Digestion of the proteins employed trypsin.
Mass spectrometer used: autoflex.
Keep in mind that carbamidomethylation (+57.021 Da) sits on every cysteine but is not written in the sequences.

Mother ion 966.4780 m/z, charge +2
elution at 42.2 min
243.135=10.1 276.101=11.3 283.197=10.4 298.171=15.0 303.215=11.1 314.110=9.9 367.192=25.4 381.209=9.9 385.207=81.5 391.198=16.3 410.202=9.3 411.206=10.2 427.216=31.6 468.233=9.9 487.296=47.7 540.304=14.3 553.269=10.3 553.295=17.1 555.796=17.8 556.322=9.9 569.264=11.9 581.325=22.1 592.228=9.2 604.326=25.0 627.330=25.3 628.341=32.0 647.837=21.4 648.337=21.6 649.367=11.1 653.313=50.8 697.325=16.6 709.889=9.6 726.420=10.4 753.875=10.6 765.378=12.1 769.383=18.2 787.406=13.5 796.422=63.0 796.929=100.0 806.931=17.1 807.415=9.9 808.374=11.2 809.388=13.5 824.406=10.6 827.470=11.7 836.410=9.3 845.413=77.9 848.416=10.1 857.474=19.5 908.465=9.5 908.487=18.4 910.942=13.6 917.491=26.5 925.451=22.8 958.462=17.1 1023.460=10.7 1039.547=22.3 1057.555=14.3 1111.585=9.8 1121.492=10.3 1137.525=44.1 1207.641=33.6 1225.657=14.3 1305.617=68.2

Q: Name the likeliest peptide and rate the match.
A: ELPSLSPAPDTGLS(ph)PSKR
Reliability: 98%

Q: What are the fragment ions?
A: b2 (243.135), y2 (303.215), int(PSLS) (385.207), b4 (427.216), y4 (487.296), b5 (540.304), int(PSLSPA) (553.295), y11-H3PO4++ (555.796), y5-H3PO4 (556.322), y10++ (569.264), y12-H3PO4++ (604.326), b6 (627.330), y13-H3PO4++ (647.837), y13-H3PO4++ 13C (648.337), y12++ (653.313), y7-H3PO4 (726.420), y16-H3PO4++ (796.422), y16-H3PO4++ 13C (796.929), y7 (824.406), y8-H3PO4 (827.470), y16-H2O++ (836.410), y16++ (845.413), p-H3PO4++ (917.491), y8 (925.451), y9-NH3 (1023.460), y10-H3PO4 (1039.547), y10 (1137.525), y12-H3PO4 (1207.641), y12 (1305.617)

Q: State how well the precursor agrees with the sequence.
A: Theoretical m/z = 966.4773, thus error = +0.7 ppm.